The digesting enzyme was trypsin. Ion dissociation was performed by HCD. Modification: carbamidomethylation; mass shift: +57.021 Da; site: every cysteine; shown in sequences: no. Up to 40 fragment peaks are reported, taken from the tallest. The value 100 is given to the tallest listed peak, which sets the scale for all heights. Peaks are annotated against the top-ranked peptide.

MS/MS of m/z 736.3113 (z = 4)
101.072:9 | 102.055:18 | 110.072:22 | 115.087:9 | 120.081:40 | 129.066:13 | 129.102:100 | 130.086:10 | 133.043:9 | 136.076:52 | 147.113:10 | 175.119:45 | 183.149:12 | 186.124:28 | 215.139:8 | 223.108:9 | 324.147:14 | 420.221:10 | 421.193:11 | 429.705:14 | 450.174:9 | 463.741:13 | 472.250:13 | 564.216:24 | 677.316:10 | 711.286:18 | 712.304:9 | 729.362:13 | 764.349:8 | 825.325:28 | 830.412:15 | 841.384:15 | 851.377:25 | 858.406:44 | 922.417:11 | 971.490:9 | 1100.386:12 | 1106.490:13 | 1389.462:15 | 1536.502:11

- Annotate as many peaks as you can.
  {"175.12": "y1", "450.17": "y3", "564.22": "y4", "711.29": "y5", "825.33": "y6", "1100.39": "y8", "1389.46": "y10", "729.36": "b6", "858.41": "b7", "429.71": "b7++", "971.49": "b8", "841.38": "b7-NH3", "421.19": "b7-NH3++", "830.41": "a7", "186.12": "internal-GK", "420.22": "internal-SGKF", "102.06": "imm E", "120.08": "imm F", "133.04": "imm C(cam)", "136.08": "imm Y"}

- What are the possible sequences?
  KRDNTNEIYSGKFCECDNFNCDR, 99%